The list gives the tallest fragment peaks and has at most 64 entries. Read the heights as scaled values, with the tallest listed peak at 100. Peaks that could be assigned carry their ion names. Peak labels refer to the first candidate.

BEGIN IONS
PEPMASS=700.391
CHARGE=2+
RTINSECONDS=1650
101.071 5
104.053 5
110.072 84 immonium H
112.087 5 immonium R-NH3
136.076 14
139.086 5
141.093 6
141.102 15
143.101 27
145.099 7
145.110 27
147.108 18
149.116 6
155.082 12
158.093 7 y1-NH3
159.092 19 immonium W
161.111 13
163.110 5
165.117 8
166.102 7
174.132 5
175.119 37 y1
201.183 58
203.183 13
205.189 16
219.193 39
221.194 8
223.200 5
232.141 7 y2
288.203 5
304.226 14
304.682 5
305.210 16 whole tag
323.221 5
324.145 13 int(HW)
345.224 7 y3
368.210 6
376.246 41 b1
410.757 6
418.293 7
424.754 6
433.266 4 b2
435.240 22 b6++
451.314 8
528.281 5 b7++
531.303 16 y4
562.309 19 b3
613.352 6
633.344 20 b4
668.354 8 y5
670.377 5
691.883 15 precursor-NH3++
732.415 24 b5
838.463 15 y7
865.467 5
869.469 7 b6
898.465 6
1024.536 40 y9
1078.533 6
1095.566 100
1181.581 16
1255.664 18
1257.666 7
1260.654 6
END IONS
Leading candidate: (+304.21)-AGEAVHWLGR - 0.99
Monoisotopic mass: 1398.7675 Da; Explained intensity: 44%; Neutral mass: 1398.767 Da

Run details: The proteins underwent trypsin digestion. Instrument = Q Exactive.